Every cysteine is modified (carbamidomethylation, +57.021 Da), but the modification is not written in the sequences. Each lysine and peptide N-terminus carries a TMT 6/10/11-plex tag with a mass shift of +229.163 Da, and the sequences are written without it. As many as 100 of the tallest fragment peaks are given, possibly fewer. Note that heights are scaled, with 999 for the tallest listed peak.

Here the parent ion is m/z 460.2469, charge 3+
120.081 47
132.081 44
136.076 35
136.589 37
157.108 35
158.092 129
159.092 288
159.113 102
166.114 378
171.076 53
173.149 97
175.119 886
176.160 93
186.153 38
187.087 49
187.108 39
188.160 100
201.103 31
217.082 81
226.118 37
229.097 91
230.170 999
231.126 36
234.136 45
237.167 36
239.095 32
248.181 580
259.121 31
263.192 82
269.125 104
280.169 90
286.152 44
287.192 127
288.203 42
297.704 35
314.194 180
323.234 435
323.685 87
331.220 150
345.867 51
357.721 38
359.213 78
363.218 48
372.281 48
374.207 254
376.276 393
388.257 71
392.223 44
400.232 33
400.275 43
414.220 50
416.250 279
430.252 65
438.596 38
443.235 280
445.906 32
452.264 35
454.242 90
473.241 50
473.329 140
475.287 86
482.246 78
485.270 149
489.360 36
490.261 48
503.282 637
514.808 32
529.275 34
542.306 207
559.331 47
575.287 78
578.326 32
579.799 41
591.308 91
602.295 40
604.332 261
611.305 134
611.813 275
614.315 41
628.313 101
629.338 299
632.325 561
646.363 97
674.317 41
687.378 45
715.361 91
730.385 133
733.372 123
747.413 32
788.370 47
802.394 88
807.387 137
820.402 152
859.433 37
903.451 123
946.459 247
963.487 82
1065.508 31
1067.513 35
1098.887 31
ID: WSETSVERR
Chance of being right: 99%
Chemical formula: C56[13C]4H96N17[15N]O19 | Mass error: -1.1 ppm | Share of listed intensity explained: 62% | Source protein: Transmembrane 9 superfamily member 1 (TM9SF1, O15321) | Protein's organism: Homo sapiens | Residues whose order the peaks leave open: V6-E7
Fragment assignments:
157.108	y1-H2O
158.092	y1-NH3
159.092	imm W
159.113	internal SV-CO
166.114	y2(2+)
175.119	y1
187.108	internal SV
217.082	internal SE
230.170	intact tag
280.169	y4(2+)
286.152	internal ER
314.194	y2-NH3
323.685	y5(2+)
331.220	y2
374.207	y6(2+)
388.257	a1
416.250	b1
443.235	y3-NH3
454.242	parent-H2O(3+)
473.241	y8-H2O(2+)
475.287	a2
482.246	y8(2+)
485.270	b2-H2O
503.282	b2
542.306	y4-NH3
559.331	y4
604.332	a3
614.315	b3-H2O
629.338	y5-NH3
632.325	b3
646.363	y5
715.361	b4-H2O
730.385	y6-NH3
733.372	b4
747.413	y6
802.394	b5-H2O
820.402	b5
859.433	y7-NH3
946.459	y8-NH3
963.487	y8

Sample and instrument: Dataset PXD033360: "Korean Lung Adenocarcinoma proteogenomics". Species: Homo sapiens. Conditions of this sample: material: lung tissue; clinical group: never-smoker lung adenocarcinoma without EGFR or ALK alteration; extract: tryptic peptides, high-pH reversed-phase fraction, global proteome; fraction: 10. Proteolysis: trypsin. The peptide ions were fragmented by HCD; the mass spectrometer was Q Exactive.